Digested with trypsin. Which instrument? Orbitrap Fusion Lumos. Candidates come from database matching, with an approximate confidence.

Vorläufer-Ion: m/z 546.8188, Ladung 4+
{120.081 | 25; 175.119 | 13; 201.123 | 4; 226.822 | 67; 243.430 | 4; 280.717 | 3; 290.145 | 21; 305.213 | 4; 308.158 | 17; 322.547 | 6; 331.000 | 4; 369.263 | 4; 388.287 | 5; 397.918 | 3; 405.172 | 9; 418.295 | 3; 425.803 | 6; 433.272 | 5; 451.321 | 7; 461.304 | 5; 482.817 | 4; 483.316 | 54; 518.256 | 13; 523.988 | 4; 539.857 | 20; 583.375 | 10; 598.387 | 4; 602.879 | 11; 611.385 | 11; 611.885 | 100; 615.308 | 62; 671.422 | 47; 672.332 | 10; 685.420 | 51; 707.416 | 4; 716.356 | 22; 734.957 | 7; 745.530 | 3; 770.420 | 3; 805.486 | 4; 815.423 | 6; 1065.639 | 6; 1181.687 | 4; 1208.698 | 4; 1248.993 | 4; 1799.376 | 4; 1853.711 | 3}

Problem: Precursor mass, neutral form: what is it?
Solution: 2183.246 Da, where the mass equals 4 times (m/z − 1.00728).

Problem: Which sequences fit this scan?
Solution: (tmtpro)-K(tmtpro)LDLSGFVTPLDDR
Confidence in the match: 99%
Runners-up: none found

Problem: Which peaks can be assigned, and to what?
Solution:
m/z 120.08: imm. F
m/z 175.12: y1
m/z 201.12: int. LS
m/z 290.15: y2
m/z 305.21: cleaved tag
m/z 308.16: y5^2
m/z 369.26: b1^2
m/z 405.17: y3
m/z 425.80: b2^2
m/z 483.32: b3^2
m/z 518.26: y4
m/z 539.86: b4^2
m/z 583.38: b5^2
m/z 602.88: b6-H2O^2
m/z 611.89: b6^2
m/z 615.31: y5
m/z 685.42: b7^2
m/z 716.36: y6
m/z 734.96: b8^2
m/z 815.42: y7

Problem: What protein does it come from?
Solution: Co-chaperonin GroES (groES, Q6MI28), residues 122 to 135.

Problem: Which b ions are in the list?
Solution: b1, b2, b3, b4, b5, b6, b7 and b8.

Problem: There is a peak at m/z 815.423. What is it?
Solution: m/z 815.423 is identified as y7, representing the last 7 residues (VTPLDDR), charge 1+.